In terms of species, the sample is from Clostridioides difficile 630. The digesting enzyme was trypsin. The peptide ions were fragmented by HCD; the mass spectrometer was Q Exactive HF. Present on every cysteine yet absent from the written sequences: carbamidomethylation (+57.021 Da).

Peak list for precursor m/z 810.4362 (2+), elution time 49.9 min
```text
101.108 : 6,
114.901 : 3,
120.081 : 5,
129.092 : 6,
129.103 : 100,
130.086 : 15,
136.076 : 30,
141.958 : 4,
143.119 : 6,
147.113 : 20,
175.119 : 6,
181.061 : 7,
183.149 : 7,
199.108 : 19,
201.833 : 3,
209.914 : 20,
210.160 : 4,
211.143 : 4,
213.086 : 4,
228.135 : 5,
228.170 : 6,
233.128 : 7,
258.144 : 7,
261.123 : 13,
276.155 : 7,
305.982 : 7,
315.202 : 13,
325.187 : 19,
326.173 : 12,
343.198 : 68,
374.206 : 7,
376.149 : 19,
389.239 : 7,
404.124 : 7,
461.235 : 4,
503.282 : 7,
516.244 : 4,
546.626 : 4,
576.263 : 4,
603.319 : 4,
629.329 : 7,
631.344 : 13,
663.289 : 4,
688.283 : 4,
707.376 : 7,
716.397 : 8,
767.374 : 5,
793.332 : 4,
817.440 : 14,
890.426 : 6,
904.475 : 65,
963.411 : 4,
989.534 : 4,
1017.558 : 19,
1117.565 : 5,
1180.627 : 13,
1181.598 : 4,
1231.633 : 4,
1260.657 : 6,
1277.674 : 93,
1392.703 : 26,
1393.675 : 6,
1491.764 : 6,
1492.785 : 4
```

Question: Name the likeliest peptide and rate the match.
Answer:
1. KVDPYISSVQNLEK (0.99)

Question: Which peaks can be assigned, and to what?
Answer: 101.108 a1; 129.103 y1-H2O; 130.086 y1-NH3; 136.076 immonium Y; 147.113 y1; 210.160 b2-H2O; 211.143 b2-NH3; 213.086 DP internal; 228.135 VQ internal; 228.170 b2; 233.128 PY-CO internal; 258.144 y2-H2O; 261.123 PY internal; 276.155 y2; 315.202 a3; 325.187 b3-H2O; 326.173 b3-NH3; 343.198 b3; 374.206 PYI internal; 376.149 DPY internal; 389.239 y3; 503.282 y4; 603.319 b5; 631.344 y5; 716.397 b6; 817.440 y7; 904.475 y8; 989.534 b9; 1017.558 y9; 1180.627 y10; 1231.633 b11; 1260.657 y11-NH3; 1277.674 y11; 1392.703 y12; 1491.764 y13

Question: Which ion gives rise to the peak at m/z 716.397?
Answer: m/z 716.397, ion b6, the first 6 residues (KVDPYI), charge 1+.

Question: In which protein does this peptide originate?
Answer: Nuclease SbcCD subunit C (sbcC, Q18AP3), residues 287 to 300.

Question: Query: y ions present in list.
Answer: y1, y2, y3, y4, y5, y7, y8, y9, y10, y11, y12 and y13.

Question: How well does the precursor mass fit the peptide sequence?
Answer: The m/z calculates to 810.4356, so the error is +0.7 ppm.